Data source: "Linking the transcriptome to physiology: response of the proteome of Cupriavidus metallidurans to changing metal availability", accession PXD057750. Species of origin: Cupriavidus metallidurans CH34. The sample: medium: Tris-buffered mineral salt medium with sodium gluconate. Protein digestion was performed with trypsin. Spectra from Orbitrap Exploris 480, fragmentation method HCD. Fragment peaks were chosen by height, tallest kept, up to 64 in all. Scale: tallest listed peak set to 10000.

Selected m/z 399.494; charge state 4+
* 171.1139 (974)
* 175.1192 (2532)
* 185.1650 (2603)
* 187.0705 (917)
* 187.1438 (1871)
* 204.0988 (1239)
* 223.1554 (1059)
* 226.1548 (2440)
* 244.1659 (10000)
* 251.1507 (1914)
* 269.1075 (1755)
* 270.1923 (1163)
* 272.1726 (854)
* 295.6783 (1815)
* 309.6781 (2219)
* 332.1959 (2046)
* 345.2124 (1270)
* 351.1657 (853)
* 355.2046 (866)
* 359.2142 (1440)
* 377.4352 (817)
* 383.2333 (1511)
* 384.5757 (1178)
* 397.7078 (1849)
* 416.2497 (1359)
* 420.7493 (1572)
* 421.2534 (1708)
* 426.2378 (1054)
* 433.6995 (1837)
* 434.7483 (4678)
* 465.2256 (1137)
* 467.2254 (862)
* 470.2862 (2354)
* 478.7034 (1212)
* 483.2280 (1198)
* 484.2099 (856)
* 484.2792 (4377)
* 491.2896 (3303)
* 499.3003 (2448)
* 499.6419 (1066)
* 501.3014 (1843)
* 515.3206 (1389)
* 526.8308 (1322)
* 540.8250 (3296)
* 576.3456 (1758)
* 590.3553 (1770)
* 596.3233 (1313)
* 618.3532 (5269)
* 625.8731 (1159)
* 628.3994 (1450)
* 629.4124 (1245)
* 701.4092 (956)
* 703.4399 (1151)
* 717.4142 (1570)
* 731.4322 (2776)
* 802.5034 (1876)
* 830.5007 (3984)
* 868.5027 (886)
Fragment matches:
185.17	a2
226.15	y2-H2O
244.17	y2
345.21	y3
359.21	b6²⁺
383.23	y7²⁺
416.25	y4
421.25	int(HLVA)
484.28	b8²⁺
499.30	y13³⁺
515.32	y5
540.83	b9²⁺
590.36	b10²⁺
625.87	b11²⁺
628.40	y6
717.41	b6
802.50	a7
830.50	b7
Candidates:
- VLRPNHIHLVATPK | confident
Mods: none
Calculated monoisotopic mass: 1593.9467 Da
Explained intensity: 41%
Cleavages seen: 8 of 13
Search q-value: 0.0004
Species: Cupriavidus metallidurans